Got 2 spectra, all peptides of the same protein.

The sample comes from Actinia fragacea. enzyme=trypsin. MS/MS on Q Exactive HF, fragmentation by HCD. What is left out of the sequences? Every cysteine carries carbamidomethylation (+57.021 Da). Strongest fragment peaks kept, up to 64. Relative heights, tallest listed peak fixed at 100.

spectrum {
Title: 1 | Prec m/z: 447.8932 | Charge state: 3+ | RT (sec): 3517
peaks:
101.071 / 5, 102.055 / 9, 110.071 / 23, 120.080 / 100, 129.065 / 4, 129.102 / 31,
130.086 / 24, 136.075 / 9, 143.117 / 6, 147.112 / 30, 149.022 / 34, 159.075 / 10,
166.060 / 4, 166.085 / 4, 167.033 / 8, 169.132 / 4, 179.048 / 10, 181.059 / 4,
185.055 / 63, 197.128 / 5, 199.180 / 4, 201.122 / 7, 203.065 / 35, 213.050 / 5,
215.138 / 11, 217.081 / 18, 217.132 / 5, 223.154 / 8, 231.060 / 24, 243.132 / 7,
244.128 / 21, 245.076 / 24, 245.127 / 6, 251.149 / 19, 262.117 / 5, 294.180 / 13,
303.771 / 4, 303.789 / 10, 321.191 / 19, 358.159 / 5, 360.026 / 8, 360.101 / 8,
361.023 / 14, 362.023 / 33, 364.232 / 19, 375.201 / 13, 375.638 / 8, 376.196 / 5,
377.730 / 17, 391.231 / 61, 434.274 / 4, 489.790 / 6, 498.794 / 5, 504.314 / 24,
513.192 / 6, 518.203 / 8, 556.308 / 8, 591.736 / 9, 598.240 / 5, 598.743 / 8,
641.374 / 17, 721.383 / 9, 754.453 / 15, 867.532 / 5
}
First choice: DDDEILHLPFK, 99%
Ion assignments:
ion	m/z
imm(E)	102.055
imm(H)	110.071
imm(F)	120.080
y1-H2O	129.102
y1-NH3	130.086
y1	147.112
a2	203.065
b2-H2O	213.050
int(EI-CO)	215.138
int(DE-CO)	217.081
int(PF-CO)	217.132
int(LH-CO)	223.154
b2	231.060
int(EI)	243.132
int(DE)	245.076
int(PF)	245.127
int(LH)	251.149
y2	294.180
y5 2+	321.191
int(DEI)	358.159
int(DDE)	360.101
int(ILH)	364.232
y6 2+	377.730
y3	391.231
y7 2+	434.274
y8-H2O 2+	489.790
y8 2+	498.794
y4	504.314
y9 2+	556.308
y5	641.374
y6	754.453
y7	867.532

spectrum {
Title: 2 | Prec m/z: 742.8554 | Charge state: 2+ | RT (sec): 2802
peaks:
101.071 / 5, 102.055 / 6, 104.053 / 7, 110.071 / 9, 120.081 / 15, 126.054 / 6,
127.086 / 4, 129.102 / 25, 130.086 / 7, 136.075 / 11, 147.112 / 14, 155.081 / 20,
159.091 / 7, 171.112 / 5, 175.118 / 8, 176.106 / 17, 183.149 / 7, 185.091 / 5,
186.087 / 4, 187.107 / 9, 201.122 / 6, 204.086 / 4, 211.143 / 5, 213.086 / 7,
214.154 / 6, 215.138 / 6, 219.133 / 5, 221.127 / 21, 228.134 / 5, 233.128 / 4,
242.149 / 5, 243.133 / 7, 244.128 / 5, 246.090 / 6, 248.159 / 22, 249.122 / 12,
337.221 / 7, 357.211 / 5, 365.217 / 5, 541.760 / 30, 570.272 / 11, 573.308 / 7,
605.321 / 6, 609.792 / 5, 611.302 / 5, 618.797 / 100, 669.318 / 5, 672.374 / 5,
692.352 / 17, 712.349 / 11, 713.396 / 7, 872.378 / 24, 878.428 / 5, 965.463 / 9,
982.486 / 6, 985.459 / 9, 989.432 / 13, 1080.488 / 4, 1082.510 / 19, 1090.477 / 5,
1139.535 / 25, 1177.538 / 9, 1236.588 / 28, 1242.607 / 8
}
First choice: FTPGPLCTSFETK, 99%
Ion assignments:
ion	m/z
imm(E)	102.055
imm(F)	120.081
int(PG-CO)	127.086
y1-H2O	129.102
y1-NH3	130.086
y1	147.112
int(PG)	155.081
int(PL-CO)	183.149
int(PL)	211.143
a2	221.127
y2	248.159
b2	249.122
int(PGPL)	365.217
y9 2+	541.760
y10 2+	570.272
y11-H2O 2+	609.792
y5	611.302
y11 2+	618.797
y12 2+	669.318
y6	712.349
y7	872.378
y8	985.459
y9	1082.510
y10	1139.535
y11	1236.588

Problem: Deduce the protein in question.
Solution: Alanine--glyoxylate aminotransferase (LOC116301113, A0A6P8IH56, Actinia tenebrosa).

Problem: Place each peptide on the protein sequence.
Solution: DDDEILHLPFK (40-50), FTPGPLCTSFETK (55-67).

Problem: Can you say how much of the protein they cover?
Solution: The peptides include 24 of the 422 residues of the protein (6%).